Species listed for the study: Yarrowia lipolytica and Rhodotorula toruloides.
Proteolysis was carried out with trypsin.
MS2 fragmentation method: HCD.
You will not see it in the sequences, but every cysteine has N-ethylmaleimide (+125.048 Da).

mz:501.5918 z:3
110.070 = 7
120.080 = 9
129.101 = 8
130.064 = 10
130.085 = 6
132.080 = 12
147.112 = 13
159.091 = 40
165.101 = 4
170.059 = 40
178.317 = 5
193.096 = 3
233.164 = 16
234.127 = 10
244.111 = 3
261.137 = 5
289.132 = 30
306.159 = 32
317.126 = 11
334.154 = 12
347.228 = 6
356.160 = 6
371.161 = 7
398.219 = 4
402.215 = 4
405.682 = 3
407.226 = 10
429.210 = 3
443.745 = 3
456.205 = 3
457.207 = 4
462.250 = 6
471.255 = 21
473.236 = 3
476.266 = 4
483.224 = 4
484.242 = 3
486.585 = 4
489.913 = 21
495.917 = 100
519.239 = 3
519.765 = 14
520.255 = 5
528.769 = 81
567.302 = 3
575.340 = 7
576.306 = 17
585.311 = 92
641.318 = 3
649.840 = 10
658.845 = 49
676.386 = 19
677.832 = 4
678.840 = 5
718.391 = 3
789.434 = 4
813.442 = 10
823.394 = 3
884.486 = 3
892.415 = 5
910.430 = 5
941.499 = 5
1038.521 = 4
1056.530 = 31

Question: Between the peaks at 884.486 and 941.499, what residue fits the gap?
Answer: The gap comes to 57.013. The residue that fits is glycine (G), residue mass 57.021.

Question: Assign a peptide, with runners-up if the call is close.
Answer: WFLDGAHTVESLK, very strong

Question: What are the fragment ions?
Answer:
y1 +K	147.112
y3 +SL	347.228
y4 +E	476.266
y5 +V	575.340
y6 +T	676.386
y7 +H	813.442
y7²⁺	407.226
y8 +A	884.486
y9 +G	941.499
y9²⁺	471.255
y10 +D	1056.530
y10²⁺	528.769
y11²⁺ +L	585.311
y12²⁺ +F	658.845
b2 +WF	334.154
y1-H2O	129.101
y1-NH3	130.085
y7-H2O²⁺	398.219
y9-H2O²⁺	462.250
y10-H2O	1038.521
y10-H2O²⁺	519.765
y10-NH3²⁺	520.255
y11-H2O²⁺	576.306
y12-H2O²⁺	649.840
a2	306.159
precursor-NH3³⁺	495.917
immonium H	110.070
immonium F	120.080
immonium W	159.091

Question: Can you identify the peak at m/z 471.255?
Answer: The ion at m/z 471.255 is y9²⁺, corresponding to the last 9 residues (GAHTVESLK), charge 2+.

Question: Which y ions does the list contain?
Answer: y1, y3, y4, y5, y6, y7, y8, y9, y10, y11 and y12.

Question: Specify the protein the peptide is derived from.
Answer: Folylpolyglutamate synthase (AAT19DRAFT_14803, A0A2T0A8V6, Rhodotorula toruloides), residues 371 to 383 (other genes whose proteins hold it: 1).